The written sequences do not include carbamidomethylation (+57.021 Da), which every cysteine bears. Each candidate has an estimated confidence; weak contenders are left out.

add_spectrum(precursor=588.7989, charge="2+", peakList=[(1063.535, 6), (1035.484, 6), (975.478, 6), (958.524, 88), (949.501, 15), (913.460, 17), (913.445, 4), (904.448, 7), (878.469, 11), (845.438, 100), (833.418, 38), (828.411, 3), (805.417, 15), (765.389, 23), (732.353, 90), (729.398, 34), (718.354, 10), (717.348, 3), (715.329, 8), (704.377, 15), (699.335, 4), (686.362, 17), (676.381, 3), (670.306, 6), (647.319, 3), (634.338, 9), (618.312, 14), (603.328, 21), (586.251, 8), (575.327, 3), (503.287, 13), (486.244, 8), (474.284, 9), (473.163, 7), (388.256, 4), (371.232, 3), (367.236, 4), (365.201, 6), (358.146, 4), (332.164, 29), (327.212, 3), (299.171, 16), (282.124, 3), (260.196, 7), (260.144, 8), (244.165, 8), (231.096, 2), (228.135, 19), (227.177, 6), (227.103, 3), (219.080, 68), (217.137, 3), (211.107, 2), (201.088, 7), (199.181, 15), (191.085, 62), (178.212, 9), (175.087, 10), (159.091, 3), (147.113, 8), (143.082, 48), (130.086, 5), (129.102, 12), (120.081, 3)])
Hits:
1) SMLLNDDQLK [99%]
Formula: C49H85N13O18S
Matched intensity: 56%
Bond coverage: 8 of 9
From protein: Phosphatidylinositol glycan anchor biosynthesis class U protein (LOC113496430, A0A7E5VT46)
Protein positions: 125-134
Species: Trichoplusia ni
Order not fixed by the main ion series: S1-M2
What each peak is: y1-H2O 129.102, y1-NH3 130.086, y1 147.113, a2 191.085, int LL-CO 199.181, b2 219.080, int LL 227.177, int LN 228.135, y2 260.196, b3 332.164, y3-NH3 371.232, y3 388.256, int NDDQ 473.163, y4 503.287, y5 618.312, y6-NH3 715.329, y6 732.353, y7-NH3 828.411, y7 845.438, y8 958.524

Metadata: Species in the dataset: Spodoptera frugiperda and Trichoplusia ni. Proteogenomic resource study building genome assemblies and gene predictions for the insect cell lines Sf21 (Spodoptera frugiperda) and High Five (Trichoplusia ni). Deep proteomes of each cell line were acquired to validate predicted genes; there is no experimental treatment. The sample: strain: High Five; material: cells; extract: tryptic peptides, high pH reversed-phase prefractionated; method: MaxQuant Andromeda peak list, HCD FTMS. Digestion enzyme: trypsin. These are deconvoluted peaks, so an ion of higher charge, the precursor included, can appear at its 1+ m/z.